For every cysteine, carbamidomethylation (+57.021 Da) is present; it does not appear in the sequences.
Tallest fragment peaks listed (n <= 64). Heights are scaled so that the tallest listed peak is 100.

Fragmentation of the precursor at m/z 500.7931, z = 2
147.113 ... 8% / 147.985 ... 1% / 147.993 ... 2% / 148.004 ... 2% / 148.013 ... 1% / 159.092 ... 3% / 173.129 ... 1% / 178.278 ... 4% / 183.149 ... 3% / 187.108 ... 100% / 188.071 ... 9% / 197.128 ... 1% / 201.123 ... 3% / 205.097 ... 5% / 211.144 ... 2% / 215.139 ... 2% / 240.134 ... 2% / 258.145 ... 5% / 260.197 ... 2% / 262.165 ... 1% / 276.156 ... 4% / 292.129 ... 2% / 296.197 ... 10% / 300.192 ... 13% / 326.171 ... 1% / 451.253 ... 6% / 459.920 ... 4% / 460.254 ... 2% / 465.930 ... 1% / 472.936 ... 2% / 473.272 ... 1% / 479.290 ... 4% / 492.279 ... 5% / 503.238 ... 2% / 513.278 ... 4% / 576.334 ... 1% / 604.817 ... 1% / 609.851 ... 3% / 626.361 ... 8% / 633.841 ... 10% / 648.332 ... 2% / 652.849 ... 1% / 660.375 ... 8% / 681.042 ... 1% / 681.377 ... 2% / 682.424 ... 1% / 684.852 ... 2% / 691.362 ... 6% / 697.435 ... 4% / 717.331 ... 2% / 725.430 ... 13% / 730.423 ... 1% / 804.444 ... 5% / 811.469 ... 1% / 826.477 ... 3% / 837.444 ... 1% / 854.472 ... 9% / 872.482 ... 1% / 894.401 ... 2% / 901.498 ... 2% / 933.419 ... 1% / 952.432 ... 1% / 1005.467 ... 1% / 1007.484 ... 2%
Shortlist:
* [+43.0058]-LRAELVEK, favoured
Measured neutral mass: 999.572 Da
Identified fragments: 147.113 y1+ | 276.156 y2+ | 513.278 b4+ | 626.361 b5+ | 725.430 b6+ | 854.472 b7+ | 258.145 y2-H2O+ | 826.477 y7-H2O+ | 837.444 b7-NH3+ | 697.435 a6+ | 492.279 prec-NH3++

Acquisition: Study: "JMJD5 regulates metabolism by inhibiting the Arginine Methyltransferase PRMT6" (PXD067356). Species in the dataset: Homo sapiens and Mus musculus. The sample: genotype: JMJD5 wild type. Cleavage enzyme: trypsin. The peptide ions were fragmented by HCD; the mass spectrometer was Orbitrap Fusion Lumos.